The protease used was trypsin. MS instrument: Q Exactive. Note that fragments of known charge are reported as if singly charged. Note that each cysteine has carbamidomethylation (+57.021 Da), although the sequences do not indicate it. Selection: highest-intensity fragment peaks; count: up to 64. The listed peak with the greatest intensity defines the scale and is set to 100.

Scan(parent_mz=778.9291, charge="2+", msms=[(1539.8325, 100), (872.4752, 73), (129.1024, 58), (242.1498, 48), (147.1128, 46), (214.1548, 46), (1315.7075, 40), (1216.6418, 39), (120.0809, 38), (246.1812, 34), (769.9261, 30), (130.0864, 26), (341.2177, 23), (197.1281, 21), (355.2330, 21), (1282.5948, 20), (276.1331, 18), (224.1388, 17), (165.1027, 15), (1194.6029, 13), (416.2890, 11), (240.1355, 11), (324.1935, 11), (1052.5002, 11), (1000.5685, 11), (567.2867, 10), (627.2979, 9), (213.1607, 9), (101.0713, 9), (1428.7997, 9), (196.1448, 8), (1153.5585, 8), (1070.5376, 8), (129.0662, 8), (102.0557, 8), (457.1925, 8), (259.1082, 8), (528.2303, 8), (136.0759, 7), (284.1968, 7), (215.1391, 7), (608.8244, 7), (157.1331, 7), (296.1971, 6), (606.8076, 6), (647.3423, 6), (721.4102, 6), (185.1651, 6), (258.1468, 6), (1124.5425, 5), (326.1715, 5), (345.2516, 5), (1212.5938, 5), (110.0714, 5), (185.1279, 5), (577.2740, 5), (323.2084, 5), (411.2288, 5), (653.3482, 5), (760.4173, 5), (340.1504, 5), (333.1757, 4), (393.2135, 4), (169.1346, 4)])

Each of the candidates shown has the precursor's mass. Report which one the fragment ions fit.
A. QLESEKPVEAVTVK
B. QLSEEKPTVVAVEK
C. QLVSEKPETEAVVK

Select C (QLVSEKPETEAVVK). Matched b and y ion counts: 5 for A, 4 for B and 13 for C.

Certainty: 0.99
Peak identities:
101.0713 → a1
102.0557 → Imm-E
129.1024 → y1-H2O
130.0864 → y1-NH3
147.1128 → y1
185.1651 → int(LV-CO)
213.1607 → int(LV)
214.1548 → a2
224.1388 → b2-H2O
240.1355 → int(EK-H2O)
242.1498 → b2
246.1812 → y2
258.1468 → int(EK)
323.2084 → b3-H2O
324.1935 → b3-NH3
341.2177 → b3
345.2516 → y3
411.2288 → b4-NH3
416.2890 → y4
457.1925 → int(PETE)
528.2303 → int(PETEA)
606.8076 → b11++
608.8244 → y11++
627.2979 → int(PETEAV)
647.3423 → b12-H2O++
769.9261 → precursor-H2O++
872.4752 → y8
1000.5685 → y9
1124.5425 → b10-NH3
1194.6029 → b11-H2O
1216.6418 → y11
1315.7075 → y12
1428.7997 → y13